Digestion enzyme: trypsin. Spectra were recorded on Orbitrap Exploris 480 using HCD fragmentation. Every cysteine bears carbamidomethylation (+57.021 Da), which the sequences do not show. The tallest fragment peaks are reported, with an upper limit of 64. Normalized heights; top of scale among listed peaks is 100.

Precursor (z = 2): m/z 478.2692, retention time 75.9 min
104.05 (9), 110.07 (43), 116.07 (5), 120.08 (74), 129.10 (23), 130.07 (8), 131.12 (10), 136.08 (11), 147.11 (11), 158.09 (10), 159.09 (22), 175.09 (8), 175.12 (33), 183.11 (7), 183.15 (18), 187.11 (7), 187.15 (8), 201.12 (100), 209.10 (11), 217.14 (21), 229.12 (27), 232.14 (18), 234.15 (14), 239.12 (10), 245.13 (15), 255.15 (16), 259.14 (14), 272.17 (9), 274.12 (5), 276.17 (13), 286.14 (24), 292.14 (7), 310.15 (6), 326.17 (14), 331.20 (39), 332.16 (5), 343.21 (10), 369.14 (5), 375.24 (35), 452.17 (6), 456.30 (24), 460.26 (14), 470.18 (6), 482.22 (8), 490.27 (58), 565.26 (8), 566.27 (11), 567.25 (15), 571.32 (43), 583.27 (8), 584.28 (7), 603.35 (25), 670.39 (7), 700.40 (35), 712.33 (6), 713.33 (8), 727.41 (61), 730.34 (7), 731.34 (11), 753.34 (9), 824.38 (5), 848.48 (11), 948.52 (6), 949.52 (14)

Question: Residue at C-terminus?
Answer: Arginine, i.e. R.

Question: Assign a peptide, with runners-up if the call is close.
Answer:
#1 DLGVDLAPR: very strong, 99%

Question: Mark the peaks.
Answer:
| m/z | ion |
|---|---|
| 175.12 | y1 |
| 272.17 | y2 |
| 343.21 | y3 |
| 456.30 | y4 |
| 571.32 | y5 |
| 670.39 | y6 |
| 727.41 | y7 |
| 229.12 | b2 |
| 286.14 | b3 |
| 158.09 | y1-NH3 |
| 255.15 | y2-NH3 |
| 482.22 | b5-H2O |
| 201.12 | a2 |
Probable second peptide in the scan: LCAHTFPLDVTR [z=3] - b2 274.12, y2 276.17, y3 375.24, y4 490.27, b5 583.27, y5 603.35, y6 700.40, b6 730.34, y8 948.52